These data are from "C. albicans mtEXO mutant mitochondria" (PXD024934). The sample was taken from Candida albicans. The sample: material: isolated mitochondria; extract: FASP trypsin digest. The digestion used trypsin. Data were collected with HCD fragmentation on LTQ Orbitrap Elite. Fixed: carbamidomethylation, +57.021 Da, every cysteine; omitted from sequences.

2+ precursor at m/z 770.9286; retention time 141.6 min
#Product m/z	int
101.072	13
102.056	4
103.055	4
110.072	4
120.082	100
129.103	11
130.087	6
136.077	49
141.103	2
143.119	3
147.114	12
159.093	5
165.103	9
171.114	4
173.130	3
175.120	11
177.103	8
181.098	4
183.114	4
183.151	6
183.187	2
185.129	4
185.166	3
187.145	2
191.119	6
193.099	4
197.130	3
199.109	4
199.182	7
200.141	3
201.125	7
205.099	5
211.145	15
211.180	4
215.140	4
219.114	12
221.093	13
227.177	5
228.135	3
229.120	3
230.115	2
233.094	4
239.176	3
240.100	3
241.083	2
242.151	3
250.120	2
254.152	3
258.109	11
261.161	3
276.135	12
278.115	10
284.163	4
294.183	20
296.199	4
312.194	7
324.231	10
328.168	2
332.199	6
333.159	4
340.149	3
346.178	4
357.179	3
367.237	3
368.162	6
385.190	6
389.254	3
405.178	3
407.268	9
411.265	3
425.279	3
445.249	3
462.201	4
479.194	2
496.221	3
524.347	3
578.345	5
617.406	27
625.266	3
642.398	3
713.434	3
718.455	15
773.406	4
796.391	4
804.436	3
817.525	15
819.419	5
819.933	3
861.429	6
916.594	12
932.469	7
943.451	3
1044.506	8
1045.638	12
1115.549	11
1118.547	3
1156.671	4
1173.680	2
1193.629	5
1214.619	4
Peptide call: YGFQEVVTPLIFK
Confidence: 0.99
Mods: none; Formula: C76H113N15O19; Calculated mass: 1539.8337 Da; Precursor error: +5.8 ppm; Bond coverage: 10 of 12; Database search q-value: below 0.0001; Taxon: Candida albicans; Residues the ladder does not order: Y1-G2, P9-L10
Interpreted peaks:
y1+: 147.11
y2+: 294.18
y3+: 407.27
y5+: 617.41
y6+: 718.46
y7+: 817.53
y8+: 916.59
y9+: 1045.64
b2+: 221.09
b3+: 368.16
b4+: 496.22
b5+: 625.27
y1-H2O+: 129.10
y1-NH3+: 130.09
y3-H2O+: 389.25
y10-NH3+: 1156.67
y10-H2O++: 578.35
b4-NH3+: 479.19
a2+: 193.10
internal TP-CO: 171.11
internal VT-CO: 173.13
internal GF-CO: 177.10
internal TP-H2O: 181.10
internal VT-H2O: 183.11
internal PL-CO: 183.15
internal TP: 199.11
internal LI-CO: 199.18
internal VT: 201.13
internal GF: 205.10
internal PL: 211.15
internal LI: 227.18
internal EV: 229.12
internal QE-CO: 230.12
internal QE-H2O: 240.10
internal QE: 258.11
internal IF: 261.16
internal FQ: 276.14
internal TPL: 312.19
internal PLI: 324.23
internal GFQ: 333.16
internal QEV: 357.18
internal FQE: 405.18
internal VTPL: 411.27
internal TPLI: 425.28
internal GFQE: 462.20
Imm-Q: 101.07
Imm-E: 102.06
Imm-F: 120.08
Imm-Y: 136.08